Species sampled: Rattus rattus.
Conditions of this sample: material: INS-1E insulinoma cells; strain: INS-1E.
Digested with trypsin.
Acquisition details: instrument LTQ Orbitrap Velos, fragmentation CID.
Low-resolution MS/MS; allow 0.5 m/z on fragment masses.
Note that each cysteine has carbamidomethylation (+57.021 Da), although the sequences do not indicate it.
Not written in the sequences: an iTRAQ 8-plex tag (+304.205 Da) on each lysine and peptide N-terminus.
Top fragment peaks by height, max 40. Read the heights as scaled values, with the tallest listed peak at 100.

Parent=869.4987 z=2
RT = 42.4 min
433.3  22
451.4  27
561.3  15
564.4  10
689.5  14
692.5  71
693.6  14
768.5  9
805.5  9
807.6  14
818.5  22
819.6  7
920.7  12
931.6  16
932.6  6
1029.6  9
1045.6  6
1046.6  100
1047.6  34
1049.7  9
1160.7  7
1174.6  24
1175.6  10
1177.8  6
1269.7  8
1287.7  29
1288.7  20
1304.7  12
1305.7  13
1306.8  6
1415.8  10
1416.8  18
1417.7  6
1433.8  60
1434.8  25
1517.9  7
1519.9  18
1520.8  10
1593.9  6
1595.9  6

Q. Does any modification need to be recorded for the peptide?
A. Nope.

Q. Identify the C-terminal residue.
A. Lysine, K.

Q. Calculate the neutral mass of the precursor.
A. Multiplying (m/z − 1.00728) by 2 gives a neutral mass of 1736.983 Da.

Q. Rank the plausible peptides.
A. QQQELDGALK
Assignment confidence: 0.99

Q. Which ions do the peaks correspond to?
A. 433.3 -> b1 | 451.4 -> y1 | 561.3 -> b2 | 564.4 -> y2 | 689.5 -> b3 | 692.5 -> y4 | 693.6 -> y4 iso1 | 807.6 -> y5 | 818.5 -> b4 | 819.6 -> b4 iso1 | 920.7 -> y6 | 931.6 -> b5 | 932.6 -> b5 iso1 | 1029.6 -> b6-17 | 1046.6 -> b6 | 1047.6 -> b6 iso1 | 1049.7 -> y7 | 1160.7 -> y8-17 | 1174.6 -> b8 | 1175.6 -> b8 iso1 | 1177.8 -> y8 | 1269.7 -> b9-18 | 1287.7 -> b9 | 1288.7 -> b9 iso1 | 1305.7 -> y9 | 1306.8 -> y9 iso1

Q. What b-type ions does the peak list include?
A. b1, b2, b3, b4, b5, b6, b8 and b9.